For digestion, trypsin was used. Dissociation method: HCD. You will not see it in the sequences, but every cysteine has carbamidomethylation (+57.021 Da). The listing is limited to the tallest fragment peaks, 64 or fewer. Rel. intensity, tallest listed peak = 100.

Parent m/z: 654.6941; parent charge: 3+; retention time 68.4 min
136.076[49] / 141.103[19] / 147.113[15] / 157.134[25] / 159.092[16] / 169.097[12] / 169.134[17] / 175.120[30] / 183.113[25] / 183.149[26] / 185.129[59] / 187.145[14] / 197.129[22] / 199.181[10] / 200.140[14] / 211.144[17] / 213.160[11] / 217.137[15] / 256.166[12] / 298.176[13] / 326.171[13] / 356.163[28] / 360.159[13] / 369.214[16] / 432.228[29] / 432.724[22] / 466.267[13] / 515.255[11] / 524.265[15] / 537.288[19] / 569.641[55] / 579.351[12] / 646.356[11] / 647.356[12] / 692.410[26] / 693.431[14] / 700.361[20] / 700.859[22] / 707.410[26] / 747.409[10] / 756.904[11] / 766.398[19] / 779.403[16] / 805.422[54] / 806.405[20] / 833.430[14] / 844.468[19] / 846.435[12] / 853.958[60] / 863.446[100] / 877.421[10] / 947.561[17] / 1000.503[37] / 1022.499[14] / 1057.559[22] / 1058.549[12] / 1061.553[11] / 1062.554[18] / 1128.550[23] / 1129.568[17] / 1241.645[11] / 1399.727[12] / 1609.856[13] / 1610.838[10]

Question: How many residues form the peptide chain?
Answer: Length: 18 residues.

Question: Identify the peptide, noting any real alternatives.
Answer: {"IAAPPLSAIQHPLEMFAR": "99%"}

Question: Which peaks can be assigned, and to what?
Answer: 175.120 y1+ | 524.265 y4+ | 766.398 y6+ | 863.446 y7+ | 432.228 y7++ | 1000.503 y8+ | 1128.550 y9+ | 1241.645 y10+ | 1399.727 y12+ | 700.361 y12++ | 756.904 y13++ | 1609.856 y14+ | 805.422 y14++ | 853.958 y15++ | 569.641 y15+++ | 185.129 b2+ | 256.166 b3+ | 157.134 a2+ | 298.176 internal PLS | 369.214 internal PLSA | 466.267 internal PPLSA | 579.351 internal PPLSAI | 700.859 y12++ iso1